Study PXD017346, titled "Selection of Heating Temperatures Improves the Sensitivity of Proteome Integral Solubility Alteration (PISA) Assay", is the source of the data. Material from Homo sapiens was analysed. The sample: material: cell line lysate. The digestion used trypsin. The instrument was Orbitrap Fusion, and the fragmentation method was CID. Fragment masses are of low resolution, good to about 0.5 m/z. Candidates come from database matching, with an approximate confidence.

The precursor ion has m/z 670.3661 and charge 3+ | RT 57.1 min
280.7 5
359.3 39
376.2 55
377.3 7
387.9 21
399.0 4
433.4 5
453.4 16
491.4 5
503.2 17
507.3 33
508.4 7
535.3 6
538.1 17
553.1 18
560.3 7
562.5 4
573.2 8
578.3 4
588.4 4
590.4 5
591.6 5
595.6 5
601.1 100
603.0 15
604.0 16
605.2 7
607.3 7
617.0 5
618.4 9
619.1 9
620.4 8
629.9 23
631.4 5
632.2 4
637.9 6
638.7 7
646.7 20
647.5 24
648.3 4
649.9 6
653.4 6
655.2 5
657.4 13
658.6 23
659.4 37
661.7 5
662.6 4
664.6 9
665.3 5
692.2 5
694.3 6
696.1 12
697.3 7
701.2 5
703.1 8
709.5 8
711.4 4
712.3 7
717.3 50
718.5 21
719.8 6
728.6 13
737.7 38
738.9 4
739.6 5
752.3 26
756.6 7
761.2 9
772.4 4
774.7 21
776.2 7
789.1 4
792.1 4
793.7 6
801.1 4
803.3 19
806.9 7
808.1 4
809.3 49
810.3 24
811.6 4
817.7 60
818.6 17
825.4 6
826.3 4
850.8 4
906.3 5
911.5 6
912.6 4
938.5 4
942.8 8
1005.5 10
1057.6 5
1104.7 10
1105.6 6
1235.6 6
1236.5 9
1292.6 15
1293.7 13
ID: EFQQYLPVVMGPLMK(+229.16)
ID confidence: confident, 99%
Mods: a TMT 6/10/11-plex tag on K15 | Chemical formula: C91[13C]4H150N19[15N]O23S2 | Precursor mass error: +1.8 ppm | Matched intensity: 53% | Bonds covered: 10 of 14 | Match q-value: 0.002 | Protein: Importin-5 (IPO5, O00410) | Position in protein: 618-632 | Organism: Homo sapiens | Observed mass: 2008.076 Da | Stretches of unproven order: E1-Q3, Q4-Y5, P12-L13
Marked peaks:
y4²⁺ or y1-NH3 359.3
y1 376.2
y5²⁺ 387.9
y6²⁺ or b7²⁺ 453.4
b8²⁺ or y7²⁺ 503.2
y2 507.3
y2 isotope 508.4
b9²⁺ 553.1
y9²⁺ 601.1
b10²⁺ 618.4
b11²⁺ 646.7
y10²⁺ 657.4
precursor-H2O³⁺ 664.6
y4 717.3
b13²⁺ 752.3
y5 774.7
y12²⁺ 803.3
b6 809.3
b6 isotope 810.3
b14²⁺ 817.7
b7 906.3
b8 1005.5
b9 1104.7
b9 isotope 1105.6
b10 1235.6
b11 1292.6
b11 isotope 1293.7